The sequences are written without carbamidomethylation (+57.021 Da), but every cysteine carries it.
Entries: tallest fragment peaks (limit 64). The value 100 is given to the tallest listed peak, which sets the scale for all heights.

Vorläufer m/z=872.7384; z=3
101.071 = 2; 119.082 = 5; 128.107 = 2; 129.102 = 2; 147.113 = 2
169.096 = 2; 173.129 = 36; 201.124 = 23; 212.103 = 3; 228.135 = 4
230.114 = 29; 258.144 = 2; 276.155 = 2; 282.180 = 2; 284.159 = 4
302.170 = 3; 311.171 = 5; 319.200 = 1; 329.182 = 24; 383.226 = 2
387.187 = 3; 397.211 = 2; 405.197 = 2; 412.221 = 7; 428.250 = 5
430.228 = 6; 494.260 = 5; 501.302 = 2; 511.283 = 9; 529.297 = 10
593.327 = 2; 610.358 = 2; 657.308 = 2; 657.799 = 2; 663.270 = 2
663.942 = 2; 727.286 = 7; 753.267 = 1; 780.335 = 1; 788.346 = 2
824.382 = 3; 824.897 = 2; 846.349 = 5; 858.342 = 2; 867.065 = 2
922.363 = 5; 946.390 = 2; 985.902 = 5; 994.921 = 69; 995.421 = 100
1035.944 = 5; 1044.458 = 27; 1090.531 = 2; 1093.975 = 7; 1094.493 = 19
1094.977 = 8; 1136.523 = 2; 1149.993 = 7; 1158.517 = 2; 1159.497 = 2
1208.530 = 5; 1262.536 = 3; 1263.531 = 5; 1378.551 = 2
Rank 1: TVTQVVPAEGQEN[+0.9840]GQREEEEEEK, about even; or TVTQVVPAEGQENGQ[+0.9840]REEEEEEK, less likely; or TVTQVVPAEGQ[+0.9840]ENGQREEEEEEK, less likely
Same sequence; the site is what is uncertain.
From protein: Apoptotic chromatin condensation inducer in the nucleus (ACIN1, Q9UKV3)
Protein positions: 920-942
Measured neutral mass: 2615.193 Da
Fragment matches (first sequence):
101.071 = 2 "Imm-Q"; 119.082 = 5 "n/a"; 128.107 = 2 "n/a"; 129.102 = 2 "y1-18"; 147.113 = 2 "y1"
169.096 = 2 "internal PA"; 173.129 = 36 "a2"; 201.124 = 23 "b2"; 212.103 = 3 "internal TQ-18"; 228.135 = 4 "internal QV"
230.114 = 29 "internal TQ"; 258.144 = 2 "y2-18"; 276.155 = 2 "y2"; 282.180 = 2 "n/a"; 284.159 = 4 "b3-18"
302.170 = 3 "b3"; 311.171 = 5 "internal VTQ-18"; 319.200 = 1 "n/a"; 329.182 = 24 "internal VTQ"; 383.226 = 2 "n/a"
387.187 = 3 "y3-18"; 397.211 = 2 "n/a"; 405.197 = 2 "y3"; 412.221 = 7 "b4-18"; 428.250 = 5 "internal VTQV"
430.228 = 6 "b4"; 494.260 = 5 "n/a"; 501.302 = 2 "a5"; 511.283 = 9 "b5-18"; 529.297 = 10 "b5"
593.327 = 2 "n/a"; 610.358 = 2 "b6-18"; 657.308 = 2 "n/a"; 657.799 = 2 "n/a"; 663.270 = 2 "y5"
663.942 = 2 "n/a"; 727.286 = 7 "n/a"; 753.267 = 1 "n/a"; 780.335 = 1 "n/a"; 788.346 = 2 "n/a"
824.382 = 3 "n/a"; 824.897 = 2 "n/a"; 846.349 = 5 "y14(2+)"; 858.342 = 2 "n/a"; 867.065 = 2 "precursor-17(3+)"
922.363 = 5 "n/a"; 946.390 = 2 "y16(2+)"; 985.902 = 5 "y17-18(2+)"; 994.921 = 69 "y17(2+)"; 995.421 = 100 "y17(2+)+i"
1035.944 = 5 "y18-17(2+)"; 1044.458 = 27 "y18(2+)"; 1090.531 = 2 "n/a"; 1093.975 = 7 "y19(2+)"; 1094.493 = 19 "n/a"
1094.977 = 8 "n/a"; 1136.523 = 2 "n/a"; 1149.993 = 7 "n/a"; 1158.517 = 2 "n/a"; 1159.497 = 2 "n/a"
1208.530 = 5 "y21(2+)"; 1262.536 = 3 "y10"; 1263.531 = 5 "n/a"; 1378.551 = 2 "n/a"

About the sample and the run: The sample was obtained from Homo sapiens. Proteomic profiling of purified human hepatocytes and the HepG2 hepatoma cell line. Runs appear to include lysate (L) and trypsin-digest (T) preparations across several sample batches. Proteins were cut into peptides with trypsin. Fragmentation | HCD.